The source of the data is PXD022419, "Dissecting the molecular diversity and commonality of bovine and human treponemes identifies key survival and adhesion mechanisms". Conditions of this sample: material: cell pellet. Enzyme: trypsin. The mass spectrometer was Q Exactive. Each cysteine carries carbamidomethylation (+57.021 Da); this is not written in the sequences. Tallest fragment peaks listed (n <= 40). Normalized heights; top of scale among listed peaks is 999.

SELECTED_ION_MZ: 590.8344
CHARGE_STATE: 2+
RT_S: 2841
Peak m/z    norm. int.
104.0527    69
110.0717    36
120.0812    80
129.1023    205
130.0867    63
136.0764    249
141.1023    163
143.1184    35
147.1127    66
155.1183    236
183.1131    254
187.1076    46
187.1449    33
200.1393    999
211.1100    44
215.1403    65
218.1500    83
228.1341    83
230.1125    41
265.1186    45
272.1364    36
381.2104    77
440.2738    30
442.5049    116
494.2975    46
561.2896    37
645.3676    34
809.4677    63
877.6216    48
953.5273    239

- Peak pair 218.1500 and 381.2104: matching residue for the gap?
  Observed 163.0604, residue mass 163.0633, matched to tyrosine (Y).

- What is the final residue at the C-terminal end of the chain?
  Lysine, written K.

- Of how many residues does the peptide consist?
  11 residues in total.

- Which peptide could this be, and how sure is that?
  NIGSTITLYAK, high

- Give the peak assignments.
  200.1393: a2, 136.0764: imm(Y), 953.5273: y9, 129.1023: y1-H2O, 228.1341: b2, 218.1500: y2, 381.2104: y3, 147.1127: y1, 215.1403: int(TI), 130.0867: y1-NH3, 494.2975: y4, 211.1100: b2-NH3, 187.1449: int(TI-CO)

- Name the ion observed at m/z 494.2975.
  m/z 494.2975 corresponds to y4, i.e. the last 4 residues (LYAK), charge 1+.

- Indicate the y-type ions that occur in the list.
  y1, y2, y3, y4 and y9.

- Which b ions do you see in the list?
  b2.

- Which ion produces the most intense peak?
  The ion a2 accounts for m/z 200.1393: the first 2 residues (NI), charge 1+, minus CO.